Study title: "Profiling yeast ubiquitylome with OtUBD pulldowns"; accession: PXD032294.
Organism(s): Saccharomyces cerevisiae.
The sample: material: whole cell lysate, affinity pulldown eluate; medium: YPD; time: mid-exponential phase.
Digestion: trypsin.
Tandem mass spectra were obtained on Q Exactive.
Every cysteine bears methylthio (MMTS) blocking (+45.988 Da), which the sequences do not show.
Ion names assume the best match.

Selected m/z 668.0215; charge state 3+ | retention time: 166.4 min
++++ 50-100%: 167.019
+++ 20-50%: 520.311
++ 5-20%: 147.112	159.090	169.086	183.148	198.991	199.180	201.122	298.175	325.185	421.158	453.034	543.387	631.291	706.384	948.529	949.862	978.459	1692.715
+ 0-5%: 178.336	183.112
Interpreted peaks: 147.11 y1, 520.31 y4, 706.38 y5, 948.53 y7, 421.16 b3, 631.29 b5, 325.19 int PLN, 159.09 W immonium
Likeliest peptide: SM(ox)WPLPLNVELWPYIK
How sure: strong
PTMs: oxidation on M2 | Elemental formula: C98H144N20O23S | Theoretical neutral mass: 2001.0434 Da | Precursor error: -0.4 ppm | Share of listed intensity explained: 30% | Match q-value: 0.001 | Precursor neutral mass: 2001.043 Da